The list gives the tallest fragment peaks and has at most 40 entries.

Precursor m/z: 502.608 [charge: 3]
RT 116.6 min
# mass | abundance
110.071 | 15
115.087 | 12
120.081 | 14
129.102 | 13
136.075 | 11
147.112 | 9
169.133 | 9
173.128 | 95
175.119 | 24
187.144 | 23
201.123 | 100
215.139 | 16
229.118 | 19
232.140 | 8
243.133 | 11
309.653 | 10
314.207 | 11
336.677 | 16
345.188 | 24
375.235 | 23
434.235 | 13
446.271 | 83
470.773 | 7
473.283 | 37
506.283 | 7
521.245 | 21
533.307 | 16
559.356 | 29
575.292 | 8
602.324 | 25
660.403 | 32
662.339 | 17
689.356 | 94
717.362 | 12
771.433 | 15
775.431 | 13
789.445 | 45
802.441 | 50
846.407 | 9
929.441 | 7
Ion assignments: 175.12 y1 +R, 375.24 y3 +SL, 446.27 y4 +A, 559.36 y5 +L, 660.40 y6 +T, 789.45 y7 +E, 521.25 b5, 309.65 b6^2 +P, 717.36 b7 +V, 846.41 b8 +E, 771.43 y7-H2O, 929.44 b9-H2O, 110.07 imm(H)
Match: GPTHQPVETLASLR
Reliability: fair
Not ruled out: GPTHQPVETIASLR (speculative)
Measured neutral mass: 1504.802 Da

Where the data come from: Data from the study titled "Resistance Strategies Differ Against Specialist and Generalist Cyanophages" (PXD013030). Recorded for this sample: organism: Synechococcus; treatment: cyanophage infection. The digestion used trypsin. Instrument: Q Exactive, HCD.